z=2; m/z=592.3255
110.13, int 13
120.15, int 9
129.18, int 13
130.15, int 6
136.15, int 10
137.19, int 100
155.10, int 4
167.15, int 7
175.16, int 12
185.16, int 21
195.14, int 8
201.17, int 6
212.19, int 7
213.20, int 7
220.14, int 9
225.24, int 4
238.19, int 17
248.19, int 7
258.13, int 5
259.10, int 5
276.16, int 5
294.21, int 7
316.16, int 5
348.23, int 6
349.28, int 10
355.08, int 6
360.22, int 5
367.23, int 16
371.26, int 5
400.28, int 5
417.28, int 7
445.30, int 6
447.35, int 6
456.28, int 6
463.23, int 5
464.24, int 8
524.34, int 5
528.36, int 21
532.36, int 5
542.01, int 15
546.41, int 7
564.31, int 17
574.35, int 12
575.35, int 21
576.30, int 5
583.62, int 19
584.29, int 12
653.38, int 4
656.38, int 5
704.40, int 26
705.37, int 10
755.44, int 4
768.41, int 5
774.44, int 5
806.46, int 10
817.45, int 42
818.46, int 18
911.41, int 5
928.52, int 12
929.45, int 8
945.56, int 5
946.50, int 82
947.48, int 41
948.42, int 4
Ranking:
  TK(+8)EIEQVYR(+10) 99%
Mods: a heavy SILAC label on K2 and a heavy SILAC label on R9 | Chemical formula: C39[13C]12H84N8[15N]6O17 | Error: +0.1 ppm | Protein's organism: Homo sapiens | Neutral mass: 1182.636 Da | Order not fixed by the main ion series: none
Ion assignments:
136.15 Y immonium
167.15 y1-H2O
185.16 y1
220.14 b2-H2O
238.19 b2
348.23 y2
349.28 b3-H2O
367.23 b3
447.35 y3
463.23 b4-NH3
542.01 y8 2+
575.35 y4
576.30 y4 isotope
583.62 p-H2O 2+
584.29 p-NH3 2+
704.40 y5
705.37 y5 isotope
817.45 y6
928.52 y7-H2O
946.50 y7
947.48 y7 isotope

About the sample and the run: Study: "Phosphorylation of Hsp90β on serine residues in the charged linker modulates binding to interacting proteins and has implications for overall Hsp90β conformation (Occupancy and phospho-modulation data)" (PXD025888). Sample species: Homo sapiens. The data come from Orbitrap Fusion. MS2 resolution: low (0.5 m/z tolerance).